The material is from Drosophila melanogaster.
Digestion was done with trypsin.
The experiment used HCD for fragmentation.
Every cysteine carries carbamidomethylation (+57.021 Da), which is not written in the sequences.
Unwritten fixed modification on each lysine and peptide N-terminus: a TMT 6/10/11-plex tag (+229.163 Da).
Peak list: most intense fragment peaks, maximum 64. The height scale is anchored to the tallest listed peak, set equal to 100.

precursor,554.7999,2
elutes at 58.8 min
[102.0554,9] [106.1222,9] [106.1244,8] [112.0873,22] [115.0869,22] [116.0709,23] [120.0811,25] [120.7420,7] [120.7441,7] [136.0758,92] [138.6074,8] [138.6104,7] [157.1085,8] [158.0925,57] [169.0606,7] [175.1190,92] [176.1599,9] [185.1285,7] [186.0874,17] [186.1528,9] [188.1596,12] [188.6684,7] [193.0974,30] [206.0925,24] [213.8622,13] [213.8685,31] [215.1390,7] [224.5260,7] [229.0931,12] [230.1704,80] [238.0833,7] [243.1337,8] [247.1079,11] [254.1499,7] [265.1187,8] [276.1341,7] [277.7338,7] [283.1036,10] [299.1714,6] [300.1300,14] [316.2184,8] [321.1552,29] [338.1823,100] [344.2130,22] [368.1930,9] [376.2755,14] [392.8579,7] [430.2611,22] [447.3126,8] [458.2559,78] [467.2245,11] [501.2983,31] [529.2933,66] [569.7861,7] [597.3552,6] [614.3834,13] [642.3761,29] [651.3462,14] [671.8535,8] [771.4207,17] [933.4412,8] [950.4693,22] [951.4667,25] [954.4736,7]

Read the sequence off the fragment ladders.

With m/z 554.7999 and charge 2+, the precursor has a neutral mass of 1107.585 Da.

y ions: C-terminus first, starting mass water plus a proton (19.018):
y1 175.1190: +156.1012 = R
y2 338.1823: +163.0633 = Y
y3 467.2245: +129.0422 = E
y5 651.3462: +184.1217 = maybe A + L/I; order not shown
From: last y ion; to: whole peptide (MH+); difference: 457.25 = maybe M + P, or N + N, after taking off the terminal +229.16; order not shown

b series, reading in from the N-terminus, initial value a proton (1.007):
b1 344.2130: +343.2057 = N with the terminal +229.16
b2 458.2559: +114.0429 = N
b3 529.2933: +71.0374 = A
b4 642.3761: +113.0828 = L/I
b5 771.4207: +129.0446 = E
MH+ minus water minus the last b ion: 319.16 = maybe R + Y; order not shown

The sequence assigned to this spectrum is NNALEYR, and its computed mass is 1107.588 Da. The masses do not tell L from I, so that choice is not read from the ladders.

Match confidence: 99%
Peak identities:
102.0554 immonium E
112.0873 immonium R-NH3
136.0758 immonium Y
157.1085 y(1)-H2O
158.0925 y(1)-NH3
175.1190 y(1)
185.1285 internal AL
186.0874 internal NA
215.1390 internal LE-CO
230.1704 whole tag
243.1337 internal LE
299.1714 internal NAL
316.2184 a(1)
321.1552 y(2)-NH3
338.1823 y(2)
344.2130 b(1)
430.2611 a(2)
458.2559 b(2)
467.2245 y(3)
501.2983 a(3)
529.2933 b(3)
614.3834 a(4)
642.3761 b(4)
651.3462 y(5)
771.4207 b(5)